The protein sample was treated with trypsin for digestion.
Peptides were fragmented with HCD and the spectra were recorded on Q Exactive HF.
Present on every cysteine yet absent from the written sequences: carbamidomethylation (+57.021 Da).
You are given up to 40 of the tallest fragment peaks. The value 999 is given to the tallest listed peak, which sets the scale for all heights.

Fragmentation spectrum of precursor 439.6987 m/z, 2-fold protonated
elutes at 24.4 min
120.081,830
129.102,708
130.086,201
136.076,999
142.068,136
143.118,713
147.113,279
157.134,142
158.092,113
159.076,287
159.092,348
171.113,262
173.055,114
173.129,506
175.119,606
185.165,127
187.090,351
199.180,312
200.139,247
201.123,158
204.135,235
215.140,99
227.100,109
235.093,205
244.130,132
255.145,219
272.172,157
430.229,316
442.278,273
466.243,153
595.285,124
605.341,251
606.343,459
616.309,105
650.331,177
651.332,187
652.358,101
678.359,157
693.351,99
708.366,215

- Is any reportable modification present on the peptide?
  No, there is none to report.

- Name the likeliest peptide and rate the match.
  MMWPEGK 0.98

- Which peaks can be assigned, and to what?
  147.11 = y_1 +K, 204.14 = y_2 +G, 430.23 = y_4 +PE, 616.31 = y_5 +W, 129.10 = y_1-H2O, 130.09 = y_1-NH3, 235.09 = a_2, 159.09 = imm W

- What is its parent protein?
  Unconventional myosin-Id (MYO1D, A0A8V0ZQP1), residues 559 to 565.

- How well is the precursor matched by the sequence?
  m/z (calc) = 439.6986; error = +0.2 ppm.